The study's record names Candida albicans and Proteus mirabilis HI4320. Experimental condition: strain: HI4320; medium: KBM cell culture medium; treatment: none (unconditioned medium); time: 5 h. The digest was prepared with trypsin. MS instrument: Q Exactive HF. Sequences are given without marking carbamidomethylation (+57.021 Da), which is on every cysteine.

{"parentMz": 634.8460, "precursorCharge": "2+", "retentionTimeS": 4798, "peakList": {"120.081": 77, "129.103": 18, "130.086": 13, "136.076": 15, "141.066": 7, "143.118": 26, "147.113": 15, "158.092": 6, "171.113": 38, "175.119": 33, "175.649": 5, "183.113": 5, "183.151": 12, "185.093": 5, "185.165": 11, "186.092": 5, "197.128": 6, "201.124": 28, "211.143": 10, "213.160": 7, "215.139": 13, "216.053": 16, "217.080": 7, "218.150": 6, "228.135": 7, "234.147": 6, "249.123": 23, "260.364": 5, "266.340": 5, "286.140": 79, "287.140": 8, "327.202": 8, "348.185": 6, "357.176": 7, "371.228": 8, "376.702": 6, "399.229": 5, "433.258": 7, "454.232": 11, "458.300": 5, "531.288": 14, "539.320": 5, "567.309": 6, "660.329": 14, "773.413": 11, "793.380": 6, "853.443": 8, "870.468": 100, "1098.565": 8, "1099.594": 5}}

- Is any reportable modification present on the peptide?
  No, there is none to report.

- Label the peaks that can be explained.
  143.118 a2 | 158.092 y1-NH3 | 171.113 b2 | 175.119 y1 | 183.151 int. IP-CO | 211.143 int. IP | 228.135 int. NI | 286.140 b3 | 357.176 int. LEN | 371.228 a4 | 399.229 b4 | 454.232 int. PLEN | 531.288 y4 | 567.309 int. PLENI | 660.329 y5 | 773.413 y6 | 853.443 y7-NH3 | 870.468 y7 | 1098.565 y9

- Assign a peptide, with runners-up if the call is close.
  * VADIPLENIER [99%]

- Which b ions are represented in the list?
  b2, b3 and b4.

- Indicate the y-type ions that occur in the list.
  y1, y4, y5, y6, y7 and y9.

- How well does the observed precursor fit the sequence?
  +0.2 ppm, based on a calculated m/z of 634.8459.